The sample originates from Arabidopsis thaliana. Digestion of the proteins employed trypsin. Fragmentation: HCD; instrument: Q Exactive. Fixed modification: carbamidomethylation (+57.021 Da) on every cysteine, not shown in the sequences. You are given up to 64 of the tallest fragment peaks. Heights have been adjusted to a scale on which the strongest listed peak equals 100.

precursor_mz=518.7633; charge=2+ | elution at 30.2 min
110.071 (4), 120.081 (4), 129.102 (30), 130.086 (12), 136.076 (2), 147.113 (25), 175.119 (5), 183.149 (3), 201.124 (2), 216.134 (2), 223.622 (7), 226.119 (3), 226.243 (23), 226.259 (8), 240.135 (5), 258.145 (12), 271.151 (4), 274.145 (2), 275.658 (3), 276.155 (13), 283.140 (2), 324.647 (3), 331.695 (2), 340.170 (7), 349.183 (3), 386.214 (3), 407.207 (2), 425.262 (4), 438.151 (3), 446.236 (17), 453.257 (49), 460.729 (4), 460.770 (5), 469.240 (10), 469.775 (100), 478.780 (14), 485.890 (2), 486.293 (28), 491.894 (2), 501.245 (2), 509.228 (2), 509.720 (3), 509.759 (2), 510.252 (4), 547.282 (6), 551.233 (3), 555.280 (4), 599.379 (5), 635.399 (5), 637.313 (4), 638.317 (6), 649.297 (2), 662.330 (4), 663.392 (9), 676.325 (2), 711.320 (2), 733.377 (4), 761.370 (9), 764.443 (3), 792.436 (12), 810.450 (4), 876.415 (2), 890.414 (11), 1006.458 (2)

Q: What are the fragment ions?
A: 147.113 -> y1; 276.155 -> y2; 486.293 -> y4; 599.379 -> y5; 271.151 -> b2; 438.151 -> b3; 551.233 -> b4; 324.647 -> b5(2+); 761.370 -> b6; 890.414 -> b7; 129.102 -> y1-18; 130.086 -> y1-17; 258.145 -> y2-18; 340.170 -> b3-98; 453.257 -> b4-98; 275.658 -> b5-98(2+); 663.392 -> b6-98; 792.436 -> b7-98; 733.377 -> a6; 469.775 -> precursor-98(2+); 509.759 -> precursor-18(2+); 510.252 -> precursor-17(2+)

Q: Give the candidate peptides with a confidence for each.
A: RNS[Phospho]IPLEK
Estimated confidence: very high, 99%
Probably co-isolated: LDKFGGEEETPSSR/3 at m/z 517.91, with 175.119 -> y1; 349.183 -> y3; 446.236 -> y4; 547.282 -> y5; 676.325 -> y6; 876.415 -> b8